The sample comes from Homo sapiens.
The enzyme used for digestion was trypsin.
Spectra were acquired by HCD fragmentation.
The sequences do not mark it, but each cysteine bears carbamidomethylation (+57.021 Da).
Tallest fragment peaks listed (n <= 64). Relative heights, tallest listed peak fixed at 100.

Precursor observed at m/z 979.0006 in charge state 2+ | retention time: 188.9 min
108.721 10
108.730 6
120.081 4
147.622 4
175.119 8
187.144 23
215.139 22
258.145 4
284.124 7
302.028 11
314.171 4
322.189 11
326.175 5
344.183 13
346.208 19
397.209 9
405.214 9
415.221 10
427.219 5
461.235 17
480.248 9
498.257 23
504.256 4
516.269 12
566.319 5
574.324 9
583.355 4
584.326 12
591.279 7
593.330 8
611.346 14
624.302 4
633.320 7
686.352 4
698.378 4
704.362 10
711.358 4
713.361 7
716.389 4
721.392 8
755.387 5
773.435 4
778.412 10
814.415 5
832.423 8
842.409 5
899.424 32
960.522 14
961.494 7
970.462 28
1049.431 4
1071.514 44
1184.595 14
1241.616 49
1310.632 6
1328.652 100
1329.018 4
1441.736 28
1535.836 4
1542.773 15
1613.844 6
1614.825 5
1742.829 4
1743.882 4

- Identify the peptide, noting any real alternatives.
  TLEATISGLTAGEEYVFR
ID confidence: near certain

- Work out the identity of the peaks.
    120.081 F immonium
  175.119 y1
  187.144 a2
  215.139 b2
  258.145 internal ISG
  314.171 internal LEA
  322.189 y2
  326.175 b3-H2O
  344.183 b3
  397.209 b4-H2O
  415.221 b4
  498.257 b5-H2O
  516.269 b5
  584.326 y4
  611.346 b6-H2O
  698.378 b7-H2O
  713.361 y5
  716.389 b7
  755.387 b8-H2O
  842.409 y6
  899.424 y7
  970.462 y8
  1071.514 y9
  1184.595 y10
  1241.616 y11
  1310.632 y12-H2O
  1328.652 y12
  1441.736 y13
  1542.773 y14
  1613.844 y15